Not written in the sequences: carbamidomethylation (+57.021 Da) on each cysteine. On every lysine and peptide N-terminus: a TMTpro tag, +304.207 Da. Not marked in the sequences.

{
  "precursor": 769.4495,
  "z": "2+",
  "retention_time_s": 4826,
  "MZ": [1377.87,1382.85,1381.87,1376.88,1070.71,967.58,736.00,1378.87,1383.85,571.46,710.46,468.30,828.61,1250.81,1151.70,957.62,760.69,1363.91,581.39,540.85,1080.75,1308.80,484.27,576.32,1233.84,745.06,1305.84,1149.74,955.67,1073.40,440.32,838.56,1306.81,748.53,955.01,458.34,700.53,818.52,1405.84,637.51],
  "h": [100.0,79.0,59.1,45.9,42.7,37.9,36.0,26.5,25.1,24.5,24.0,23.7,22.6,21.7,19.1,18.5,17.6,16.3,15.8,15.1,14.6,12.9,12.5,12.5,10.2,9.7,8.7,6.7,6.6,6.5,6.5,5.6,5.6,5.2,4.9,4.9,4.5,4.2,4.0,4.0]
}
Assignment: YLEQEIAVLR [99%]
Mods: only the fixed ones; Precursor mass error: +0.5 ppm; Intensity explained: 39%; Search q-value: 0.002; Source protein: AAA ATPase forming ring-shaped complexes (arc, A0A5P2B8U5)
Marked peaks:
mz,ion
458.34,y4
468.30,b1
571.46,y5
581.39,b2
700.53,y6
710.46,b3
760.69,prec-H2O++
828.61,y7
838.56,b4
957.62,y8
967.58,b5
1070.71,y9
1080.75,b6
1151.70,b7
1233.84,b8-NH3
1250.81,b8
1363.91,b9

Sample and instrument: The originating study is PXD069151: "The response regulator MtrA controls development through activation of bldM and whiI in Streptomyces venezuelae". This sample is of Streptomyces venezuelae origin. Recorded for this sample: strain: NRRL B-65442; material: mycelium from agar colonies; time: 5 days; mixed channels: wild type and mtrA deletion, each on MYM agar and R2YE agar; genome: NZ_CP018074.1. Proteins were proteolysed with trypsin. Mass spectrometer Orbitrap Eclipse, fragmentation CID. Fragment m/z values are accurate only to about 0.5.